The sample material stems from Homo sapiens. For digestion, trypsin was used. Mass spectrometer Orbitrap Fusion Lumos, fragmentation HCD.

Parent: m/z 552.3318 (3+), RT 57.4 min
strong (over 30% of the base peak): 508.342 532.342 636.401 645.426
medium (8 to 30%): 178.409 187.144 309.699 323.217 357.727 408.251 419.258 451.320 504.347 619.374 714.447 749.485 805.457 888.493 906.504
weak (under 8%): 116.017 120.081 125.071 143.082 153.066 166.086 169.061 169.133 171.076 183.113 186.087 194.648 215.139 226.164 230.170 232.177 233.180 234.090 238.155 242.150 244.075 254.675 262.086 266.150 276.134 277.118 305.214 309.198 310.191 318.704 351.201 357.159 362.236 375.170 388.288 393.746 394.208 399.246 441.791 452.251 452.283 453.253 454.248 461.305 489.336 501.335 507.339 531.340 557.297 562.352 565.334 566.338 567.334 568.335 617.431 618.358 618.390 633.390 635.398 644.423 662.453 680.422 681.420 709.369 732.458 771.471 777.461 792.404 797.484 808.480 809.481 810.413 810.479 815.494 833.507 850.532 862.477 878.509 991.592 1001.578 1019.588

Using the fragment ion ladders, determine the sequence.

Since the precursor at m/z 552.3318 has charge 3+, its neutral mass is 1653.974 Da.

Start at 19.018 (water plus a proton) and follow the y series from the C-terminus:
y1 451.320: +432.302 = K(+304.21)
y2 508.342: +57.022 = G
y3 636.401: +128.059 = Q
y4 749.485: +113.084 = L/I
y5 850.532: +101.047 = T
Step from the last y ion to MH+: 804.45 = residues not identified by this step

b series | from N-terminus | start H+ (1.007):
b1 362.236: +361.229 = G with the terminal +304.21
b2 419.258: +57.022 = G
b3 532.342: +113.084 = L/I
b4 645.426: +113.084 = L/I
b5 805.457: +160.031 = C(+57.02)
b6 906.504: +101.047 = T
b7 1019.588: +113.084 = L/I
(MH+ - H2O) less the final b ion: 617.38 = residues not identified by this step

Record: peptide [TMTpro]-GGLLC[Carbamidomethyl]TLQGK[TMTpro], matched; mass 1653.973 Da, calculated. The steps do not tell L from I, so the letters chosen there are not shown by the ladders.

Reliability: firm
Peaks accounted for:
532.342 b(3)
508.342 y(2)
645.426 b(4)
636.401 y(3)
619.374 y(3)-17
888.493 b(6)-18
906.504 b(6)
451.320 y(1)
805.457 b(5)
419.258 b(2)
187.144 int. TL-28
749.485 y(4)
504.347 a(3)
305.214 whole tag
777.461 a(5)
618.390 y(3)-18
617.431 a(4)
254.675 y(2)^2+
878.509 a(6)
310.191 y(3)-17^2+
850.532 y(5)
226.164 y(1)^2+
242.150 int. LQ
1019.588 b(7)
244.075 int. C[Carbamidomethyl]T-18
262.086 int. C[Carbamidomethyl]T
215.139 int. TL
357.159 int. LC[Carbamidomethyl]T-18
732.458 y(4)-17
362.236 b(1)
1001.578 b(7)-18
318.704 y(3)^2+
234.090 int. C[Carbamidomethyl]T-28
833.507 y(5)-17
991.592 a(7)
186.087 int. QG
375.170 int. LC[Carbamidomethyl]T